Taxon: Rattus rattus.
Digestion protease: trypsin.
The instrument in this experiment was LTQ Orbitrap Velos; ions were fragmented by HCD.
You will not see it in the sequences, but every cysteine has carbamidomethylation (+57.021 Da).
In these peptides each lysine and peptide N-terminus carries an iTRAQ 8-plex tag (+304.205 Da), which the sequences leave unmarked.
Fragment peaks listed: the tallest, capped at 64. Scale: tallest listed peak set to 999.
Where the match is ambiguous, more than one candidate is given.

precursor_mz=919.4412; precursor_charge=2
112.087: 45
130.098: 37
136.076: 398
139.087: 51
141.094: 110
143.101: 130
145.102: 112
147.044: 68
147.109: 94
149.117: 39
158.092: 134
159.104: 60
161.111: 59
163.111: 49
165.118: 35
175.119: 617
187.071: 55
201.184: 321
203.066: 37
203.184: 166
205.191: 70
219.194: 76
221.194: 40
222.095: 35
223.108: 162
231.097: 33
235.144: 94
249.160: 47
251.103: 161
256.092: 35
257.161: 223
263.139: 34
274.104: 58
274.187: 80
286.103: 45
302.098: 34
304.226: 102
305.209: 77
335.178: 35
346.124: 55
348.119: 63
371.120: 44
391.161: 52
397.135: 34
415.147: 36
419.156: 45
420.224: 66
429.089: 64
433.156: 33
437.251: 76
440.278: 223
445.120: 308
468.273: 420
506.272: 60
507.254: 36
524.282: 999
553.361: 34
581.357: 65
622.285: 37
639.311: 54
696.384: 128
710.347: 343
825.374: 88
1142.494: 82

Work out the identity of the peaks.
imm R-NH3 (112.087); imm Y (136.076); y1-NH3 (158.092); y1 (175.119); DA internal (187.071); DS internal (203.066); SY-CO internal (223.108); TE internal (231.097); YV-CO internal (235.144); SY internal (251.103); ADS-H2O internal (256.092); y2-NH3 (257.161); YV internal (263.139); ADS internal (274.104); y2 (274.187); DAD internal (302.098); whole tag (305.209); TED internal (346.124); y3-NH3 (420.224); DSTE internal (433.156); y3 (437.251); a1 (440.278); b1 (468.273); y4-H2O (506.272); y4-NH3 (507.254); y4 (524.282); a2 (553.361); b2 (581.357); y5-NH3 (622.285); y5 (639.311); b3 (696.384); y6 (710.347); y7 (825.374); y10 (1142.494)

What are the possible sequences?
YLDSTEDADSYVR
Confidence: very high, 99%